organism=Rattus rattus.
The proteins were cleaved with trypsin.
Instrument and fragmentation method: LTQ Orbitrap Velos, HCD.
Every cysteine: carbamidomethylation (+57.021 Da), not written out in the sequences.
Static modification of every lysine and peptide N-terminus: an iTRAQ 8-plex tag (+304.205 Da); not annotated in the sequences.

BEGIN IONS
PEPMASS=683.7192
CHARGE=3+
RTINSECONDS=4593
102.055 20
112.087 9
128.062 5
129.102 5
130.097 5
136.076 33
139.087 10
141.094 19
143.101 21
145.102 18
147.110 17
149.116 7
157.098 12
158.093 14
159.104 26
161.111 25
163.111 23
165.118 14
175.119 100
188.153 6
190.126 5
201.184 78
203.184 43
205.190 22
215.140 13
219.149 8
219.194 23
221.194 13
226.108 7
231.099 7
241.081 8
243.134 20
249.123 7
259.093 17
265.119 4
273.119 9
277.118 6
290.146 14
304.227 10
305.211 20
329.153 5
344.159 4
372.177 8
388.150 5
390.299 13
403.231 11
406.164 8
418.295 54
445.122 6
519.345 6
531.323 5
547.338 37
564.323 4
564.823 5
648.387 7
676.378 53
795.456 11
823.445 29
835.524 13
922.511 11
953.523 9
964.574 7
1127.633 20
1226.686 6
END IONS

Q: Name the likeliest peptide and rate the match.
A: IEEFVYEKLDR - 99%

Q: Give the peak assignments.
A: {"175.119": "y1", "418.295": "b1", "676.378": "b3", "547.338": "b2", "136.076": "Imm-Y", "823.445": "b4", "305.211": "tag ion", "1127.633": "y6", "102.055": "Imm-E", "259.093": "internal EE", "158.093": "y1-17", "290.146": "y2", "390.299": "a1", "835.524": "y4", "922.511": "b5", "795.456": "a4", "403.231": "y3", "112.087": "Imm-R-17", "273.119": "y2-17", "406.164": "internal EEF", "241.081": "internal EE-18", "964.574": "y5", "231.099": "internal EE-28", "648.387": "a3", "249.123": "internal EF-28", "519.345": "a2", "1226.686": "y7", "277.118": "internal EF", "564.823": "y6^2 M+1", "388.150": "internal EEF-18", "564.323": "y6^2"}

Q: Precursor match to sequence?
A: Compared with the calculated m/z (683.7207), the error amounts to -2.2 ppm.

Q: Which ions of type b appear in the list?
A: b1, b2, b3, b4 and b5.

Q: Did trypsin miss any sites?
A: missed=1; after K8.

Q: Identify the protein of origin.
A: Endophilin-B1 (Sh3glb1, Q6AYE2, Rattus norvegicus), residues 75 to 85 (shared; other genes: 1).